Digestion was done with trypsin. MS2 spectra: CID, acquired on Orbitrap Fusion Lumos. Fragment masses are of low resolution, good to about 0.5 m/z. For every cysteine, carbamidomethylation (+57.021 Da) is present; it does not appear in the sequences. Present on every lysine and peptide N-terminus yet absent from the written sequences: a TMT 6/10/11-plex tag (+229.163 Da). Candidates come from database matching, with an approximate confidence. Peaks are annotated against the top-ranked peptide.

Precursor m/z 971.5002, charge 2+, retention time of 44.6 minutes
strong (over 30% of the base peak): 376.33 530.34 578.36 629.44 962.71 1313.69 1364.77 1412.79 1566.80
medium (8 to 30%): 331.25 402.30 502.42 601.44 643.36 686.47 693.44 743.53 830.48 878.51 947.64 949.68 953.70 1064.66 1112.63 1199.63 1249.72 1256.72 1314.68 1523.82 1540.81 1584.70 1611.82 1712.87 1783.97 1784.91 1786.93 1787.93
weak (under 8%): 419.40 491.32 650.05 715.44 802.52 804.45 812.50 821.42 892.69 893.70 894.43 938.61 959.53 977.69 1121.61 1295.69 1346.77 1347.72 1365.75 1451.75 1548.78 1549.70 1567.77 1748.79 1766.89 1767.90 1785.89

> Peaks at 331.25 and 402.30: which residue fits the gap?
Taking the difference yields 71.05, in agreement with alanine (A), residue mass 71.04.

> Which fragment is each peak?
376.33,y(1) +K
491.32,y(2) +D
578.36,y(3) +S
693.44,y(4) +D
821.42,y(5) +Q
878.51,y(6) +G
1112.63,y(8) +FS
1199.63,y(9) +S
1256.72,y(10) +G
1313.69,y(11) +G
1412.79,y(12) +V
1540.81,y(13) +Q
1611.82,y(14) +A
331.25,b(1) +T
402.30,b(2) +A
530.34,b(3) +Q
629.44,b(4) +V
686.47,b(5) +G
743.53,b(6) +G
830.48,b(7) +S
977.69,b(8) +F
1064.66,b(9) +S
1121.61,b(10) +G
1249.72,b(11) +Q
1364.77,b(12) +D
1451.75,b(13) +S
1566.80,b(14) +D
804.45,y(5)-17
1295.69,y(11)-18
1523.82,y(13)-17
812.50,b(7)-18
959.53,b(8)-18
1346.77,b(12)-18
1548.78,b(14)-18
502.42,a(3)
601.44,a(4)
715.44,a(6)
802.52,a(7)
962.71,prec-18^2
1314.68,y(11) iso1
1365.75,b(12) iso1
1567.77,b(14) iso1

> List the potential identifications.
TAQVGGSFSGQDSDK 99%

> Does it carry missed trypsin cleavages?
There are none.

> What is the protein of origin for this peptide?
Inositol 1,4,5-trisphosphate-gated calcium channel ITPR2 (ITPR2, Q14571), residues 1723 to 1737.